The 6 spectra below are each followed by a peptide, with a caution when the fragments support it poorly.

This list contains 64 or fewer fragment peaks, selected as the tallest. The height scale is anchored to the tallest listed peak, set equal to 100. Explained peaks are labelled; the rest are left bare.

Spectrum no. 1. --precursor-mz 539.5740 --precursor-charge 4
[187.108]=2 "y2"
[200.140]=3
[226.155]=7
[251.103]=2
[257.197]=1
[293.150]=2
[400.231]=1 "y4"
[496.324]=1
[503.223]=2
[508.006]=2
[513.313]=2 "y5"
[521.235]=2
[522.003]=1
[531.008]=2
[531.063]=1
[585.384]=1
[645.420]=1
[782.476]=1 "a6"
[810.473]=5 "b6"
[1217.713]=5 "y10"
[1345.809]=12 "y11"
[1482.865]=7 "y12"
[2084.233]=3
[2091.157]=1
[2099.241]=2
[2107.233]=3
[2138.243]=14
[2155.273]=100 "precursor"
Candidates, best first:
1) KRKPYHKKRKYELGRPA - highly likely, 90%
Organism: Homo sapiens

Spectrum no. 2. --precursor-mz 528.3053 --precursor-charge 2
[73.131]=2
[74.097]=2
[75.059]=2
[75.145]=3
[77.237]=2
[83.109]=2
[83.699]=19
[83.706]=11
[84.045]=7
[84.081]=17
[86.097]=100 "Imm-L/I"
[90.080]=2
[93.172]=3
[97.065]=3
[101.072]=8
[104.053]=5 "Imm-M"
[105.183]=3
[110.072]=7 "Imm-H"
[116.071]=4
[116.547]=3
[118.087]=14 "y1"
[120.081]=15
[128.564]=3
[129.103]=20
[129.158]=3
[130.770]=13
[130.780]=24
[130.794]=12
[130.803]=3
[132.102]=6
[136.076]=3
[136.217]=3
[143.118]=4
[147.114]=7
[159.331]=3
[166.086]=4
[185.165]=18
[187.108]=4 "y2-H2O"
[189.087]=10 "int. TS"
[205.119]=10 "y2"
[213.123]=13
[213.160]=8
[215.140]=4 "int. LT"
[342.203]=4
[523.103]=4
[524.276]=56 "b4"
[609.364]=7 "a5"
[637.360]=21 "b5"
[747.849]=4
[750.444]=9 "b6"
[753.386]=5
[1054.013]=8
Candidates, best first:
1) RMVHILTSV - highly likely, 85%
Organism: Homo sapiens

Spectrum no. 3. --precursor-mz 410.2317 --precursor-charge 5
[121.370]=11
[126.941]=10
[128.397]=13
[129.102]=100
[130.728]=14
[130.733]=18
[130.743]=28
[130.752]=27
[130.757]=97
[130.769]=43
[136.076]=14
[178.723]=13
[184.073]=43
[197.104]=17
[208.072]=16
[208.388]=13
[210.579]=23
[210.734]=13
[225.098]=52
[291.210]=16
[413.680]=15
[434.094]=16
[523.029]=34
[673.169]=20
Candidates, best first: unassigned

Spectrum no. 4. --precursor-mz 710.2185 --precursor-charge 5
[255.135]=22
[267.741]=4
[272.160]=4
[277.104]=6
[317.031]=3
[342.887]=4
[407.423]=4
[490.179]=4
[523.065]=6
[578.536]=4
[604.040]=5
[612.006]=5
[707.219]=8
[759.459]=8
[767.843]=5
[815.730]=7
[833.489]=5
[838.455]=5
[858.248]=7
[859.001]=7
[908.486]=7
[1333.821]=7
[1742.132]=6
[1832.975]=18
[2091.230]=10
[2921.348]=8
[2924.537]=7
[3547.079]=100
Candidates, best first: not identified

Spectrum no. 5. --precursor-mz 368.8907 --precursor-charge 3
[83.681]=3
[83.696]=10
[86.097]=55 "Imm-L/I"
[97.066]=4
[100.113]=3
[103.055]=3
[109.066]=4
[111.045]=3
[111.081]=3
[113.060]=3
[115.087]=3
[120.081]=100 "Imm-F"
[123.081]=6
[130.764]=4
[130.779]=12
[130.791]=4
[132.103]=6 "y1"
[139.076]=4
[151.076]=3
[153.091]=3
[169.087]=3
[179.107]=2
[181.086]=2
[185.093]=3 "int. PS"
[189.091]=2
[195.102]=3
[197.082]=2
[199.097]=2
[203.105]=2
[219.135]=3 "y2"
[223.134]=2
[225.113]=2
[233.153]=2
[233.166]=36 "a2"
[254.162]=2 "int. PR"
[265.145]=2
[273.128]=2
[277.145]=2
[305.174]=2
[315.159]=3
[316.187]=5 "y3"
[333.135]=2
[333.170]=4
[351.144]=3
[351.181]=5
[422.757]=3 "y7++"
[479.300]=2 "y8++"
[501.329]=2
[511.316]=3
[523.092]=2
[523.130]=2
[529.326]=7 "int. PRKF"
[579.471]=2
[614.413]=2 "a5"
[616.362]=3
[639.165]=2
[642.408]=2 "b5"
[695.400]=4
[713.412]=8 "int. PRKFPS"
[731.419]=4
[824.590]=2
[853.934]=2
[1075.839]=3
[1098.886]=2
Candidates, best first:
1) FLPRKFPSL - highly likely, 85%
Organism: Homo sapiens

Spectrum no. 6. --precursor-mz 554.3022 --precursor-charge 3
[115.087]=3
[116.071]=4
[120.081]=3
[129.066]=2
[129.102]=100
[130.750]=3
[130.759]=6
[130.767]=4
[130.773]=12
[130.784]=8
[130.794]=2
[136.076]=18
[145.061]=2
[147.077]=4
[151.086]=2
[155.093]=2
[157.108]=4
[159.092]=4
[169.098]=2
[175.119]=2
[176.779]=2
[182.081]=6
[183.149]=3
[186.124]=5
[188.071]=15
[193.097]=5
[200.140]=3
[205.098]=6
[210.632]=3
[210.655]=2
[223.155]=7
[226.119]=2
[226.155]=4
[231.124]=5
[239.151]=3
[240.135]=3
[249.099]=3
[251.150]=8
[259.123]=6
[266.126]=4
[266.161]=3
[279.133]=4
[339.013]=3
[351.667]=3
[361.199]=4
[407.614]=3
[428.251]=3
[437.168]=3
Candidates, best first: no reliable match

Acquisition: This one is from Homo sapiens. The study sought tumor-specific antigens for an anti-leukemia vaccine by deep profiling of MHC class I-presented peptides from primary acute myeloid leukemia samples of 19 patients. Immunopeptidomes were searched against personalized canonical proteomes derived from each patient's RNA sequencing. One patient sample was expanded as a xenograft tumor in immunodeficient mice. The peptides went into the measurement without being digested by a protease. The mass spectrometer was Q Exactive HF.